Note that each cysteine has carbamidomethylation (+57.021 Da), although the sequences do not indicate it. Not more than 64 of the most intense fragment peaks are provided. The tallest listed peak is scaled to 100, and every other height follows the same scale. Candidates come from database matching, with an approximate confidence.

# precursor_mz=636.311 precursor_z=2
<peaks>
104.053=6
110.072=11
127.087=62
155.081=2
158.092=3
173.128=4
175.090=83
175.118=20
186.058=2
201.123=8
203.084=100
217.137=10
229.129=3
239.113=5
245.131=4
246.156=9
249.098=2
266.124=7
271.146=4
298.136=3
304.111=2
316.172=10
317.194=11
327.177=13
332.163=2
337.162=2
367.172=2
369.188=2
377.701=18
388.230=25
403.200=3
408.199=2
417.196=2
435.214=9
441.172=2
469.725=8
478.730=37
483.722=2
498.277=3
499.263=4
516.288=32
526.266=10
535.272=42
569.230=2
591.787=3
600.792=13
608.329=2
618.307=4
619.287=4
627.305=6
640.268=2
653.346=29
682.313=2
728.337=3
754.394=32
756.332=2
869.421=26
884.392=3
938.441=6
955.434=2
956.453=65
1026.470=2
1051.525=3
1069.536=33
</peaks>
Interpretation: AMLSDTHQAAAR (prob. 0.99)
Calculated mass: 1270.6088 Da | Explained intensity: 89% | Bond coverage: 11 of 11 | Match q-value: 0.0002 | Protein: Soluble lytic murein transglycosylase SdpA (sdpA, A0A0H3C7P1)
Fragment annotation: 104.053 imm M, 110.072 imm H, 158.092 y(1)-17, 173.128 int. LS-28, 175.090 a(2), 175.118 y(1), 201.123 int. LS, 203.084 b(2), 217.137 int. ML-28, 229.129 y(2)-17, 239.113 int. TH, 245.131 int. ML, 246.156 y(2), 266.124 int. HQ, 304.111 int. SDT, 316.172 b(3), 317.194 y(3), 327.177 y(6)(2+), 332.163 int. MLS, 337.162 int. HQA, 367.172 int. THQ, 369.188 y(7)-17(2+), 377.701 y(7)(2+), 388.230 y(4), 403.200 b(4), 408.199 int. HQAA, 417.196 int. LSDT, 435.214 y(8)(2+), 441.172 int. SDTH, 469.725 y(9)-18(2+), 478.730 y(9)(2+), 499.263 y(5)-17, 516.288 y(5), 526.266 y(10)-18(2+), 535.272 y(10)(2+), 591.787 y(11)-18(2+), 600.792 y(11)(2+), 627.305 p-18(2+), 653.346 y(6), 728.337 a(7), 754.394 y(7), 756.332 b(7), 869.421 y(8), 884.392 b(8), 938.441 y(9)-18, 955.434 b(9), 956.453 y(9), 1026.470 b(10), 1051.525 y(10)-18, 1069.536 y(10)

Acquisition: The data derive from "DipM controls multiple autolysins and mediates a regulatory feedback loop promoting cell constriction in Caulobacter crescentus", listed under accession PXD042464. Material from Caulobacter vibrioides was analysed. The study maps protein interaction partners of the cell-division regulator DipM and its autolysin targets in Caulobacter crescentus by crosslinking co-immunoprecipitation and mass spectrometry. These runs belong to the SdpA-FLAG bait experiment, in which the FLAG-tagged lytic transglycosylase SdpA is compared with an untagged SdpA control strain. Sample conditions: strain: NA1000 derivative; material: cells; extract: anti-FLAG co-immunoprecipitation after formaldehyde crosslinking. The protease used was trypsin. Instrument = Q Exactive Plus; fragmentation = HCD.